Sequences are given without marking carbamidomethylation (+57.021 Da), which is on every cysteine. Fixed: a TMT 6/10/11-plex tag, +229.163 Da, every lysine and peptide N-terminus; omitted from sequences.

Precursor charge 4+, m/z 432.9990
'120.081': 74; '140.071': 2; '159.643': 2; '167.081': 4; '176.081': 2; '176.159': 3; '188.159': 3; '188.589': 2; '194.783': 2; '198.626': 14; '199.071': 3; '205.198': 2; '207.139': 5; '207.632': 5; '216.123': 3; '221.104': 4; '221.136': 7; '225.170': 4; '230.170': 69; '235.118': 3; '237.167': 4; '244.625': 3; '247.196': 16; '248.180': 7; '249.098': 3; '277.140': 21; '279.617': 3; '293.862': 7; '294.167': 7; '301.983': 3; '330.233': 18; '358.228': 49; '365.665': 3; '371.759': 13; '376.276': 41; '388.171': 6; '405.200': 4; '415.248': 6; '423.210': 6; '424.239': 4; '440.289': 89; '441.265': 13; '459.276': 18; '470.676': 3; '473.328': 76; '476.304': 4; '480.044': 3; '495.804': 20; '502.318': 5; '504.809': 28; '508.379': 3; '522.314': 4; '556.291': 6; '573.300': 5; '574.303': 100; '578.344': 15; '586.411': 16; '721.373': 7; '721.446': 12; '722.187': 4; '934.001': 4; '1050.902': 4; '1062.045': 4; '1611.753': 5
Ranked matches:
- QTDFEHRIPK | 0.99
Chemical formula: C72[13C]8H127N19[15N]2O21 | Theoretical neutral mass: 1727.9724 Da | Error: -3.2 ppm | Matched intensity: 77% | Backbone bonds with an ion: 9 of 9 | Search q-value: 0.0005 | Observed mass: 1727.967 Da | Order not fixed by the main ion series: none
Annotation:
y1 376.276
y2 473.328
y2^2 237.167
y3 586.411
y4^2 371.759
y5^2 440.289
y5^3 293.862
y6^2 504.809
y7^2 578.344
y8^3 424.239
b1 358.228
b2 459.276
b3 574.303
b4 721.373
y6-H2O^2 495.804
b2-H2O 441.265
b3-H2O 556.291
a1 330.233
HR internal 294.167
EHR-H2O internal 405.200
EHR internal 423.210
imm(F) 120.081
cleaved tag 230.170

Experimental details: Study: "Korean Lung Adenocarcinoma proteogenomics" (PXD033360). The sample was obtained from Homo sapiens. The sample: material: lung tissue; clinical group: never-smoker lung adenocarcinoma without EGFR or ALK alteration; extract: tryptic peptides, high-pH reversed-phase fraction, global proteome; fraction: 12. Proteins were digested with trypsin. Data were collected with HCD fragmentation on Q Exactive.